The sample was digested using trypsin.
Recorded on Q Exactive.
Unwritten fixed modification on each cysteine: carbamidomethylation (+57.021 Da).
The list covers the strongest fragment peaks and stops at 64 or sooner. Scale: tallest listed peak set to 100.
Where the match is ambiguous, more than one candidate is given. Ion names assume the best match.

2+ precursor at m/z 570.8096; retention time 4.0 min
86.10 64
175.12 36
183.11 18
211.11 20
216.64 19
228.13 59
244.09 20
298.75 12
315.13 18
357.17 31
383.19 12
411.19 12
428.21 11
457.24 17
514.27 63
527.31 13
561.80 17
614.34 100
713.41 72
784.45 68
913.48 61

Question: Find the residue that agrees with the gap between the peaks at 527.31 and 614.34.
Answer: The two peaks differ by 87.03; this matches serine (S), residue mass 87.03.

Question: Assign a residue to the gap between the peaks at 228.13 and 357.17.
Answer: The gap comes to 129.04. The residue that fits is glutamate (E), residue mass 129.04.

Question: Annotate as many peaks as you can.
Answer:
y5	614.34
y6	713.41
y7	784.45
immonium L/I	86.10
y9 2+	514.27
y8	913.48
b2	228.13
y1	175.12
b3	357.17
internal-NE	244.09
b2-NH3	211.11
internal-NEA	315.13
y8 2+	457.24
prec-H2O 2+	561.80
y4	527.31
b4-NH3	411.19
b4	428.21

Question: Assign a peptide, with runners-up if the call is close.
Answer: LNEAVSHSKR (99%)

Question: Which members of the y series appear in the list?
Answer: y1, y4, y5, y6, y7, y8 and y9.

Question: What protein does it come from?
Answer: TIR domain-containing protein (FRAAL0801, Q0RSJ2), residues 447 to 456.

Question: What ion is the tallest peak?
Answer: The signal at m/z 614.34 is annotated y5: the last 5 residues (SHSKR), charge 1+.

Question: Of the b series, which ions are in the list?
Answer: b2, b3 and b4.